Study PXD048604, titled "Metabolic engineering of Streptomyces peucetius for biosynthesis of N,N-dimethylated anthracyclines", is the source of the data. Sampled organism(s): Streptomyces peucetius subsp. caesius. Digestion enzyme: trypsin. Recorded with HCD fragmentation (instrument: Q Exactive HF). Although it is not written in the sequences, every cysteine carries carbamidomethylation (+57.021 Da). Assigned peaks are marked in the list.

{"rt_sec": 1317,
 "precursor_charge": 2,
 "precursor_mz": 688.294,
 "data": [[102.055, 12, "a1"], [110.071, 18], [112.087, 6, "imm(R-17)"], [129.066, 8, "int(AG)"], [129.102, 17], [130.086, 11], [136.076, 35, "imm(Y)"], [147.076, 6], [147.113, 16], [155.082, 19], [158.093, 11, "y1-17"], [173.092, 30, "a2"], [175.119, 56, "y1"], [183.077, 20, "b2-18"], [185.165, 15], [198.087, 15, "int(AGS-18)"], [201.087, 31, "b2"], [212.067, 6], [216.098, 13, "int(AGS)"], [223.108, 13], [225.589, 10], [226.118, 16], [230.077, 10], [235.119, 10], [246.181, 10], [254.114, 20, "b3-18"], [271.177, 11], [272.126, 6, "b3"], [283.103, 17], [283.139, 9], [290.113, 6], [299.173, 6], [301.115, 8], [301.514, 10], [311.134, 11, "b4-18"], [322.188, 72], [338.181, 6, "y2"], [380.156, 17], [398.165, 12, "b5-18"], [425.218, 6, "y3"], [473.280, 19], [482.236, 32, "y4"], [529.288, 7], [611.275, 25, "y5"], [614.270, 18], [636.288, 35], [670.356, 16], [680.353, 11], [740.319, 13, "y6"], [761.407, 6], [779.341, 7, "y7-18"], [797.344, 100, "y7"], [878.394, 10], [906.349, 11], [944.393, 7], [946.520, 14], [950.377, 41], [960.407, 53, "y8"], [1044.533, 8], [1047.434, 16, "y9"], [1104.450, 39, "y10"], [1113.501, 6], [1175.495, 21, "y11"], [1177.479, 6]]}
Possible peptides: {"EAAGSYGEEGSYR": "99%"}
PTMs: none | Calculated monoisotopic mass: 1374.5688 Da | Precursor neutral mass: 1374.573 Da | Order not fixed by the main ion series: E1-A2